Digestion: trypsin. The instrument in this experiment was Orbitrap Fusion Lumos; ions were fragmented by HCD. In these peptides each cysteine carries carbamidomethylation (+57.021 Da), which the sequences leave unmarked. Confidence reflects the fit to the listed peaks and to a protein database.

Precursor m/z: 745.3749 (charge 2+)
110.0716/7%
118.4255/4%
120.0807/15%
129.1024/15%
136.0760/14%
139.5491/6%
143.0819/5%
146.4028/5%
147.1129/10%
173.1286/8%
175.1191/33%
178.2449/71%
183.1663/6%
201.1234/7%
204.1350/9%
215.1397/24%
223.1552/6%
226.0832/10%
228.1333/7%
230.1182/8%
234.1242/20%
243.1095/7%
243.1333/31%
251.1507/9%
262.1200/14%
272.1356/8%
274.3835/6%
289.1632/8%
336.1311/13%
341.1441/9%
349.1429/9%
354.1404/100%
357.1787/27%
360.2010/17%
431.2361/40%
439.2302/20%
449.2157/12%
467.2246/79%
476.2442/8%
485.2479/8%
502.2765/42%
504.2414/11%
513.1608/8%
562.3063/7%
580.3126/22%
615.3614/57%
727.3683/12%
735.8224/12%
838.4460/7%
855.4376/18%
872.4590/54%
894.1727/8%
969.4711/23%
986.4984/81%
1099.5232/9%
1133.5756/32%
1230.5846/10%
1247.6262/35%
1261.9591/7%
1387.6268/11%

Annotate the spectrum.
* 175.1191 = y1 +R
* 289.1632 = y2 +N
* 360.2010 = y3 +A
* 431.2361 = y4 +A
* 502.2765 = y5 +A
* 615.3614 = y6 +L
* 872.4590 = y8 +QE
* 986.4984 = y9 +N
* 1133.5756 = y10 +F
* 1247.6262 = y11 +N
* 243.1333 = b2 +LE
* 357.1787 = b3 +N
* 504.2414 = b4 +F
* 272.1356 = y2-NH3
* 485.2479 = y5-NH3
* 727.3683 = y7-NH3
* 855.4376 = y8-NH3
* 969.4711 = y9-NH3
* 1230.5846 = y11-NH3
* 215.1397 = a2
* 143.0819 = internal AA
* 234.1242 = internal NF-CO
* 243.1095 = internal NQ
* 262.1200 = internal NF
* 120.0807 = immonium F

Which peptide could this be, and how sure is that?
LENFNQELAAANR
Confidence in the match: secure